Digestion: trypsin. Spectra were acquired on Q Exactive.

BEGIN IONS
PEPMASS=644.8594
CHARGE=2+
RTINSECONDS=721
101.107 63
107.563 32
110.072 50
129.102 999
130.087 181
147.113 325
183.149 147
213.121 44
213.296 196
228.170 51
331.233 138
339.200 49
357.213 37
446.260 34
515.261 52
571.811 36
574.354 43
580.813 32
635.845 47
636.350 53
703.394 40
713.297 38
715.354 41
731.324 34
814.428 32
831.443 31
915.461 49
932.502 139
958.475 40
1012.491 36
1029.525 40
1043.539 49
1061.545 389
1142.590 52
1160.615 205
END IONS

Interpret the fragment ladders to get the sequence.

Converting the precursor at m/z 644.8594 (2+) to neutral mass gives 1287.704 Da.

The y ions, taken from the C-terminus, build up from water plus a proton (19.018):
y1 147.113: +128.095 = K
y3 331.233: +184.120 = a mass that would fit A + L/I
y4 446.260: +115.027 = D
y5 574.354: +128.094 = K
y6 703.394: +129.040 = E
y7 831.443: +128.049 = Q
y8 932.502: +101.059 = T
y9 1061.545: +129.043 = E
y10 1160.615: +99.070 = V
Subtract the last y ion from the whole peptide (MH+): 128.10 = K

b series, N-terminal end first, starting from the mass of a proton (1.007):
b2 228.170: +227.163 = a mass that would fit K + V
b3 357.213: +129.043 = E
b? 715.354: +358.141 = a gap of unknown composition
b? 958.475: +243.121 = a mass that would fit D + K, or R + S
b? 1029.525: +71.050 = A
b? 1142.590: +113.065 = L/I
Spacing between the final b ion and MH+ minus water: 128.11 = K

The peptide that matches is KVETQEKDALK, with a calculated mass of 1287.703 Da. Caveat: nothing in these steps tells L from I.

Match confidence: 0.99
Labelled peaks: a1 = 101.107; y1-H2O = 129.102; y1-NH3 = 130.087; y1 = 147.113; b2 = 228.170; y3 = 331.233; b3-H2O = 339.200; b3 = 357.213; y4 = 446.260; b9++ = 515.261; b10++ = 571.811; y5 = 574.354; y10++ = 580.813; precursor-H2O++ = 635.845; precursor-NH3++ = 636.350; y6 = 703.394; b6 = 715.354; y7-NH3 = 814.428; y7 = 831.443; y8-NH3 = 915.461; y8 = 932.502; b8 = 958.475; b9-NH3 = 1012.491; b9 = 1029.525; y9-H2O = 1043.539; y9 = 1061.545; b10 = 1142.590; y10 = 1160.615